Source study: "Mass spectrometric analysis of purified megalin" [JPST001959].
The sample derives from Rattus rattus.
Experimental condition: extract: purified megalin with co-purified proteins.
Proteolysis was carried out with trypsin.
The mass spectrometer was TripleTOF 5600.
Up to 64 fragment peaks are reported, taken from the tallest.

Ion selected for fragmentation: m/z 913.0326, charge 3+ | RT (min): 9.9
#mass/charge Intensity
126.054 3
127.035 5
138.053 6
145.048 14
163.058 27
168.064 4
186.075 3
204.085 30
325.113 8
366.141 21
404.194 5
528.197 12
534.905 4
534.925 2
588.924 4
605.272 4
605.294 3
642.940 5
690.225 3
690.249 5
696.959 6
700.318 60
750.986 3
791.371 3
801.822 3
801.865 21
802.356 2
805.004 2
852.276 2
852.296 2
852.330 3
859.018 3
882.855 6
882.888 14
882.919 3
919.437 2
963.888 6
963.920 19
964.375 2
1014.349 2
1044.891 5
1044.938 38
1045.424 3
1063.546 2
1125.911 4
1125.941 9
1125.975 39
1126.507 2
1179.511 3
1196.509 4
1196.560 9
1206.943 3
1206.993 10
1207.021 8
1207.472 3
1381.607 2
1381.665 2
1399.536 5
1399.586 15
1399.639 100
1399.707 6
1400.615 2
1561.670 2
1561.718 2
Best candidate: YN(+1540.53)QSVSNPC(+57.02)K
P(correct): 0.90
Modifications: an N-glycan of composition HexNAc2Hex7 on N2 and carbamidomethylation on C9 | Calculated monoisotopic mass: 2736.0577 Da | Share of listed intensity explained: 58% | Cleavages seen: 4 of 9 | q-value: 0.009 | Observed mass: 2736.076 Da
Fragment matches:
1399.64	Y1
700.32	Y1++
1044.94	Y5++
204.09	ox HexNAc
366.14	ox HexHexNAc
801.87	Y2++
882.89	Y3++
528.20	ox Hex2HexNAc
1196.56	Y0
138.05	ox HexNAc fragment
963.89	Y4++
696.96	Y5+++
404.19	y3
642.94	Y4+++
168.06	ox HexNAc-2H2O
605.27	y5
588.92	Y3+++
534.91	Y2+++
791.37	y7
186.08	ox HexNAc-H2O
919.44	y8